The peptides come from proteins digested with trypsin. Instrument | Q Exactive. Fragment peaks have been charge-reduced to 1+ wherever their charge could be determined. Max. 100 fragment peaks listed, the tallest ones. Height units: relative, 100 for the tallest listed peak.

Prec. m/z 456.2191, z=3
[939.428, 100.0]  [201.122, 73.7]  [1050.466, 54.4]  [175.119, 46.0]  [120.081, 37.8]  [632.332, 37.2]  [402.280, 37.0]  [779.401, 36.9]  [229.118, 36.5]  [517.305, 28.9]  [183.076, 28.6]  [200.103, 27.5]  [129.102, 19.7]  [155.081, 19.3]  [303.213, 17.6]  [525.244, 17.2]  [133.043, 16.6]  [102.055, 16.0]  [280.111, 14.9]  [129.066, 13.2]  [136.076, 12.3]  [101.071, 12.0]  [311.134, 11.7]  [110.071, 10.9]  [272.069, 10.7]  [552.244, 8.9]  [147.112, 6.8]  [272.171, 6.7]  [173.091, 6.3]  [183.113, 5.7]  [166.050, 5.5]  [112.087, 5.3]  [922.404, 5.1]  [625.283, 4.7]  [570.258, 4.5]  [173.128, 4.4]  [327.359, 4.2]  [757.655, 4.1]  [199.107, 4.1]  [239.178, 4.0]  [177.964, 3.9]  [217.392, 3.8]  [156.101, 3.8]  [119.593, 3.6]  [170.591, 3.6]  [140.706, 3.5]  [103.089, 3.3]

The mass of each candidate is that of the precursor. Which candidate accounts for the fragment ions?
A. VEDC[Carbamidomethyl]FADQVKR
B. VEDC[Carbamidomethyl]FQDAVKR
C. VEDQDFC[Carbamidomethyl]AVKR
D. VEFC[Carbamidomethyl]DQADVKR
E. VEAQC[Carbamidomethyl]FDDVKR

E fits best. b and y ions matched to peaks: 4 for A, 4 for B, 4 for C, 5 for D and 8 for E.

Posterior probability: 99%
Assigned peaks:
y1 175.12
y2 303.21
y3 402.28
y4 517.31
y5 632.33
y6 779.40
y7 939.43
b2 229.12
y7-17 922.40
y8-17 1050.47
y8-18^2 525.24
y10-18^2 625.28
a2 201.12
AQ internal 200.10
immonium Q 101.07
immonium E 102.06
immonium R-17 112.09
immonium F 120.08
immonium C(cam) 133.04